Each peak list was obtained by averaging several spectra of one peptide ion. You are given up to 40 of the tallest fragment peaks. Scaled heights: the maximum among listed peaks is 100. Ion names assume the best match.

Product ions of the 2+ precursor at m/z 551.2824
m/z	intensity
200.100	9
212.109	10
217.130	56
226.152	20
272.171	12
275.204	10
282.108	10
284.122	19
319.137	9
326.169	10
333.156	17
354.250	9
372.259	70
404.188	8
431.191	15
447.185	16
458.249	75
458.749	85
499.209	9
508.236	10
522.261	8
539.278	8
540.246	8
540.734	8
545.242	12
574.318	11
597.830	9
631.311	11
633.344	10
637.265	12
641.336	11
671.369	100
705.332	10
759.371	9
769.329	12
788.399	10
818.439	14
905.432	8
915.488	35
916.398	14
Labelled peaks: 275.204 y2 +KK | 372.259 y3 +P | 574.318 y5 +SD | 671.369 y6 +P | 818.439 y7 +F | 915.488 y8 +P | 458.249 y8 2+ | 284.122 b3 +GEP | 431.191 b4 +F | 354.250 y3-H2O | 226.152 internal-PK | 447.185 internal-FPSD | 458.749 y8 2+ isotope
Possible identities: {"GEPFPSDPKK": "99%"}
PTMs: none; Elemental formula: C50H76N12O16; Theoretical neutral mass: 1100.5502 Da; Intensity explained: 60%; Backbone bonds with an ion: 6 of 9; Source protein: Pyruvate, phosphate dikinase 1, chloroplastic (PPDK1, P11155); Residues the ladder does not order: G1-E2, S6-D7

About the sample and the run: The biological material was derived from Zea mays. Which fragmentation method? CID.